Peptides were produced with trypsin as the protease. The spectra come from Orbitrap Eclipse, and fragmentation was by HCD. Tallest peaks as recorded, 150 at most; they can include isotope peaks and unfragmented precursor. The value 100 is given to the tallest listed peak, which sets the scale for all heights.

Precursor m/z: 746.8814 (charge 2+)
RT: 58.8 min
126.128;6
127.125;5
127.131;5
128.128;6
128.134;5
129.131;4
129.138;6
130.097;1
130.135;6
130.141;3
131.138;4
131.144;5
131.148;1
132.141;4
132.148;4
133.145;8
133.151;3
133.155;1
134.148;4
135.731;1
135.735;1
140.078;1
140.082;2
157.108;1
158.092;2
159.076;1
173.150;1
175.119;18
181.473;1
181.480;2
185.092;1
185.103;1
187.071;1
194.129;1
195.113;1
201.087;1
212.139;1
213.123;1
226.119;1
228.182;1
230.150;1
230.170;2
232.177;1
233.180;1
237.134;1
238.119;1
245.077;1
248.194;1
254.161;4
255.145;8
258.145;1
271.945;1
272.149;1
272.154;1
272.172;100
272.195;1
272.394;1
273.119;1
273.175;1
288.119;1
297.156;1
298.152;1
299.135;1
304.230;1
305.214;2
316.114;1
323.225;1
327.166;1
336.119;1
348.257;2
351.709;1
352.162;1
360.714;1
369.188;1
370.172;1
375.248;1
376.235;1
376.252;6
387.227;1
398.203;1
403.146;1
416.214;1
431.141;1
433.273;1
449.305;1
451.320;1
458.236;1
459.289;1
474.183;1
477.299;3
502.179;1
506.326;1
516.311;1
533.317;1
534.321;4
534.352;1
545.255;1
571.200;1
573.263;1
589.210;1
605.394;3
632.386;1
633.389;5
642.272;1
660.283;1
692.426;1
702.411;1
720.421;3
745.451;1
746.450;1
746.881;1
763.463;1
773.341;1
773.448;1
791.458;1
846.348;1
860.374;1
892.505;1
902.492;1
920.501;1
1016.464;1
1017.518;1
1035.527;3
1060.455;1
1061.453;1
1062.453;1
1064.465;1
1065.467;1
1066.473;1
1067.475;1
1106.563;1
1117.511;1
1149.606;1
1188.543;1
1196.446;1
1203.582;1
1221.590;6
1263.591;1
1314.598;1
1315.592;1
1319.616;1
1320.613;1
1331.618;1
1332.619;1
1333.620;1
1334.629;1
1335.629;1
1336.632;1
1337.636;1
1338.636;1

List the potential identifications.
{"(+304.21)-ATGVSAEDADPR": "confident, 99%"}

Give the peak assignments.
175.12: y1, 272.17: y2, 458.24: y4, 573.26: y5, 773.34: y7, 860.37: y8, 1016.46: y10, 1117.51: y11, 376.25: b1, 477.30: b2, 534.32: b3, 633.39: b4, 720.42: b5, 791.46: b6, 920.50: b7, 1035.53: b8, 1106.56: b9, 1221.59: b10, 157.11: y1-18, 158.09: y1-17, 254.16: y2-18, 255.15: y2-17, 369.19: y3-18, 370.17: y3-17, 459.29: b2-18, 516.31: b3-18, 702.41: b5-18, 773.45: b6-18, 902.49: b7-18, 1017.52: b8-18, 1203.58: b10-18, 348.26: a1, 449.31: a2, 506.33: a3, 605.39: a4, 692.43: a5, 763.46: a6, 892.51: a7, 746.88: parent(2+), 159.08: int(TG), 187.07: int(DA), 201.09: int(AE), 245.08: int(ED), 258.15: int(TGV), 288.12: int(SAE), 316.11: int(AED), 403.15: int(SAED), 431.14: int(EDAD), 305.21: tag ion, 126.13: reporter ion, 127.13: reporter ion, 127.13: reporter ion, 128.13: reporter ion, 128.13: reporter ion, 129.13: reporter ion, 129.14: reporter ion, 130.14: reporter ion, 130.14: reporter ion, 131.14: reporter ion, 131.14: reporter ion, 131.15: reporter ion, 132.14: reporter ion, 132.15: reporter ion, 133.15: reporter ion, 133.15: reporter ion, 133.16: reporter ion, 134.15: reporter ion